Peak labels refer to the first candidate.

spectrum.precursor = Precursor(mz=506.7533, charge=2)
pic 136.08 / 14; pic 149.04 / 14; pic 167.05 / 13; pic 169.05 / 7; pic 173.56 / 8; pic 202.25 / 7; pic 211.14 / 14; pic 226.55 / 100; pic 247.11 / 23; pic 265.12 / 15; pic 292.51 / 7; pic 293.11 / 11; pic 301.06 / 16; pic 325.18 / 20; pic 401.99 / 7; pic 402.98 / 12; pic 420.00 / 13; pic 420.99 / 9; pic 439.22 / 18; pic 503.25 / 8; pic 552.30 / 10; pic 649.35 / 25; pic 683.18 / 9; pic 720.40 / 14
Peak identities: {"439.22": "y3", "552.30": "y4", "649.35": "y5", "325.18": "y5²⁺", "720.40": "y6", "293.11": "b2", "265.12": "a2", "503.25": "int. PLYE", "136.08": "Imm-Y"}
Candidate: EYAPLYEK
P(correct): 0.60
Runners-up: EYAPIYEK (confidence 0.35)
Leucine and isoleucine cannot be told apart here.

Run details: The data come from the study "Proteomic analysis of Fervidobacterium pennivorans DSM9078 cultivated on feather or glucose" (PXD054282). Sample species: Fervidobacterium pennivorans DSM 9078. Experimental condition: strain: DSM 9078; genome: CP003260. Proteins were cut into peptides with trypsin. Instrument: Orbitrap Exploris 480.